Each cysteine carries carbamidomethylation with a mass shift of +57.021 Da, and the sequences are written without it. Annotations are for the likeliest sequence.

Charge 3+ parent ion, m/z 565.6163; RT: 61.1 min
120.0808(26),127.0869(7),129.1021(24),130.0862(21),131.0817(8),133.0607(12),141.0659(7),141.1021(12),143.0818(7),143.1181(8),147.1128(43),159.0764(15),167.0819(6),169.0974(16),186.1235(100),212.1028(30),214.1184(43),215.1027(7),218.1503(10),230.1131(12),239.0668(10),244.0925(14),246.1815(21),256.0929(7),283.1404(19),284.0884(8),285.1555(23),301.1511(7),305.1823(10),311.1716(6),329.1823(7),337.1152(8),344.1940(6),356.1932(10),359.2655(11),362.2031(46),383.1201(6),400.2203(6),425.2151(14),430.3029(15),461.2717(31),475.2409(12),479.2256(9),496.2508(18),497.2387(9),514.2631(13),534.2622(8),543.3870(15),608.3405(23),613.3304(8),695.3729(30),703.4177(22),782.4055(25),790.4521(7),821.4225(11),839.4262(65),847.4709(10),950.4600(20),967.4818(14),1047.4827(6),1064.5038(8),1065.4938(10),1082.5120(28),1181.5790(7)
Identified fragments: [(147.1128, "y(1)"), (218.1503, "y(2)"), (305.1823, "y(3)"), (362.2031, "y(4)"), (461.2717, "y(5)"), (608.3405, "y(6)"), (695.3729, "y(7)"), (782.4055, "y(8)"), (839.4262, "y(9)"), (967.4818, "y(10)"), (1082.5120, "y(11)"), (1181.5790, "y(12)"), (214.1184, "b(2)"), (285.1555, "b(3)"), (356.1932, "b(4)"), (514.2631, "b(6)"), (613.3304, "b(7)"), (129.1021, "y(1)-H2O"), (130.0862, "y(1)-NH3"), (344.1940, "y(4)-H2O"), (821.4225, "y(9)-H2O"), (950.4600, "y(10)-NH3"), (475.2409, "y(10)-H2O++"), (1064.5038, "y(11)-H2O"), (1065.4938, "y(11)-NH3"), (425.2151, "b(5)-H2O"), (496.2508, "b(6)-H2O"), (497.2387, "b(6)-NH3"), (186.1235, "a(2)"), (131.0817, "AS-CO internal"), (141.0659, "AS-H2O internal"), (143.0818, "AA internal"), (159.0764, "AS internal"), (212.1028, "AAS-H2O internal"), (215.1027, "VD internal"), (230.1131, "AAS internal"), (244.0925, "DQ internal"), (301.1511, "AASA internal"), (329.1823, "VAAS internal"), (120.0808, "imm. F")]
Best hit: NVAASAVDQGSSFVGSAK, probability 99%
Molecular formula: C71H115N21O27
Theoretical neutral mass: 1693.8271 Da
Precursor mass error: -0.0 ppm
Matched intensity: 76%
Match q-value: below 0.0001
Protein's organism: Trichoplusia ni

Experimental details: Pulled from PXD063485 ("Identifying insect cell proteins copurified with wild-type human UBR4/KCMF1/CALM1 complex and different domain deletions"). The sample is from Trichoplusia ni. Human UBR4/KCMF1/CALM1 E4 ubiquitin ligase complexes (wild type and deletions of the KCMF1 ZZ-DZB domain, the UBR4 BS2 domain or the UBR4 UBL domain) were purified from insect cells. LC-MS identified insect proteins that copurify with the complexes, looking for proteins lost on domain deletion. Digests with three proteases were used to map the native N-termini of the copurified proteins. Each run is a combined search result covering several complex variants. Experimental condition: strain: High Five cells; material: purified recombinant human UBR4/KCMF1/CALM1 complex with copurified insect proteins; extract: HisTrap affinity and size-exclusion purification. Digestion was done with trypsin. Note that the data were acquired on Orbitrap Exploris 480 with HCD fragmentation.